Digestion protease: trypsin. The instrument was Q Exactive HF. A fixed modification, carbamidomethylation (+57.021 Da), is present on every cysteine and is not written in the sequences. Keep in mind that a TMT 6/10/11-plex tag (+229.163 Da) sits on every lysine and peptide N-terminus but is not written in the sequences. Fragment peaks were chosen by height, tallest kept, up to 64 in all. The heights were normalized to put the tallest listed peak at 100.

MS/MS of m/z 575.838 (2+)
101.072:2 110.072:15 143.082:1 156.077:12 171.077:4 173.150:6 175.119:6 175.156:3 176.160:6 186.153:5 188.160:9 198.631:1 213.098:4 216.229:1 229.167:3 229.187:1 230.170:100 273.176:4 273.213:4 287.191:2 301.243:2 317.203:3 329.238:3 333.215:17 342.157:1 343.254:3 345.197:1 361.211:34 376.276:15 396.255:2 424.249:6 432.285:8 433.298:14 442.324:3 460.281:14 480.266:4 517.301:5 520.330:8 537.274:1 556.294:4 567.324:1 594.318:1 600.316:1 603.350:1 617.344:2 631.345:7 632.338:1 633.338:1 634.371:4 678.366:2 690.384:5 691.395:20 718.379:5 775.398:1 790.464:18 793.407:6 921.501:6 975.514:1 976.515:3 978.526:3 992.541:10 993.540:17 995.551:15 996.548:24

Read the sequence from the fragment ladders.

Precursor m/z 575.838, charge 2+, neutral mass 1149.661 Da.

y fragments, read from the C-terminus, starting with one water and one proton (19.018):
y1 376.276: +357.258 = K(+229.16)
y2 433.298: +57.022 = G
y3 520.330: +87.032 = S
y4 634.371: +114.041 = N
y5 691.395: +57.024 = G
y6 790.464: +99.069 = V
MH+ exceeds the last y ion by 360.20, corresponding to M with the terminal +229.16

b ions read from the N-terminal end; the starting point is a proton (1.007):
b1 361.211: +360.204 = M with the terminal +229.16
b2 460.281: +99.070 = V
b3 517.301: +57.020 = G
b4 631.345: +114.044 = N
b5 718.379: +87.034 = S
b6 775.398: +57.019 = G
The gap from the last b ion to the whole peptide (MH+, less water) is 357.26, which corresponds to K(+229.16)

MVGNSGK, calculated mass 1149.658 Da, is the peptide that was matched.

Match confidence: 0.99
Assignments:
376.276  y1 +K
433.298  y2 +G
520.330  y3 +S
634.371  y4 +N
691.395  y5 +G
790.464  y6 +V
361.211  b1 +M
460.281  b2 +V
517.301  b3 +G
631.345  b4 +N
718.379  b5 +S
775.398  b6 +G
617.344  y4-17
333.215  a1
432.285  a2
603.350  a4
690.384  a5
567.324  prec-17(2+)
230.170  cleaved tag